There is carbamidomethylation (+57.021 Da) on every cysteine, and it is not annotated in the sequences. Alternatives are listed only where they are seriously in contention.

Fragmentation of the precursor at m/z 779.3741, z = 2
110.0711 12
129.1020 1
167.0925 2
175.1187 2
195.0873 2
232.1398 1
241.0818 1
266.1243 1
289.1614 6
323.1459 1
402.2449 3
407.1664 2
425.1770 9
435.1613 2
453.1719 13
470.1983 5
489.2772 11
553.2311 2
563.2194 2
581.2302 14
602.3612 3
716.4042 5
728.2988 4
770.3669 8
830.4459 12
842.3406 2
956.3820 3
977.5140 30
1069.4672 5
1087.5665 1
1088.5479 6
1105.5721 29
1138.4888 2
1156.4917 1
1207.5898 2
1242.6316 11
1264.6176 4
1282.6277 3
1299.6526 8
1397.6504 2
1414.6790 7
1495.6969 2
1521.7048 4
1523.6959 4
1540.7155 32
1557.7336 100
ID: [Acetyl]-TDGHQFNNISLGGR
Reliability: secure
Modified residues: acetylation on the N-terminus; Molecular formula: C65H100N22O23; Mass error: +0.3 ppm; Explained intensity: 86%
Marked peaks:
175.1187 → y1
232.1398 → y2
289.1614 → y3
402.2449 → y4
489.2772 → y5
602.3612 → y6
716.4042 → y7
830.4459 → y8
977.5140 → y9
1105.5721 → y10
1242.6316 → y11
1299.6526 → y12
1414.6790 → y13
453.1719 → b4
581.2302 → b5
728.2988 → b6
842.3406 → b7
956.3820 → b8
1069.4672 → b9
1156.4917 → b10
1087.5665 → y10-H2O
1088.5479 → y10-NH3
1282.6277 → y12-NH3
1397.6504 → y13-NH3
241.0818 → b2-H2O
435.1613 → b4-H2O
563.2194 → b5-H2O
1138.4888 → b10-H2O
425.1770 → a4
553.2311 → a5
770.3669 → precursor-H2O^2+
1557.7336 → precursor
167.0925 → int GH-CO
195.0873 → int GH
266.1243 → int HQ
323.1459 → int GHQ
110.0711 → H immonium

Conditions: The sample originates from Nicotiana benthamiana. Experimental condition: material: leaf nuclear fractions and isolated Cajal bodies; extract: fluorescence-activated sorted nuclei and particles, crosslink reversed; method: label-free, Orbitrap Exploris 480, top20 HCD; pooled peak list. The proteins were cleaved with trypsin. Multiply charged fragments may be listed at their singly charged m/z, since the data were charge-deconvoluted.